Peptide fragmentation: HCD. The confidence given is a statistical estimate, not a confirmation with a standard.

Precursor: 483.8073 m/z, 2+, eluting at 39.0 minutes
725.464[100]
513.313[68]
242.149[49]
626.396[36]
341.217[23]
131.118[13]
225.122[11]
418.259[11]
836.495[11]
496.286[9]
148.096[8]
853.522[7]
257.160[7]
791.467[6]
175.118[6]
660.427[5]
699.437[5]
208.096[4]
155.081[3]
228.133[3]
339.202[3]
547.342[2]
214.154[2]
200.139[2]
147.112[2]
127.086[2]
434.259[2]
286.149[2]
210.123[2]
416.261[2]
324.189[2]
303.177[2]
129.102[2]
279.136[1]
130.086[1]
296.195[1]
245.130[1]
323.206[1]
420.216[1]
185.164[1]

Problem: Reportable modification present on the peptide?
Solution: No, none.

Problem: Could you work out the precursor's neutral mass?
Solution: Multiplying (m/z − 1.00728) by 2 gives a neutral mass of 965.600 Da.

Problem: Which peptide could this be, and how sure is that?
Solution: IQVIPLQR (99%)

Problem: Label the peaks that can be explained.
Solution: {"175.12": "y1", "200.14": "int(QV-CO)", "214.15": "a2", "225.12": "b2-NH3", "228.13": "int(QV)", "242.15": "b2", "257.16": "y4++", "286.15": "y2-NH3", "303.18": "y2", "323.21": "b3-H2O", "324.19": "b3-NH3", "339.20": "int(PLQ)", "341.22": "b3", "416.26": "y3", "496.29": "y4-NH3", "513.31": "y4", "626.40": "y5", "725.46": "y6", "836.50": "y7-NH3", "853.52": "y7"}

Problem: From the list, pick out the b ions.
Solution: b2 and b3.

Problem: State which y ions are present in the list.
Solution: y1, y2, y3, y4, y5, y6 and y7.

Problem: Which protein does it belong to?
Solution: Inositol monophosphatase 1 (IMPA1, P29218), residues 266 to 273.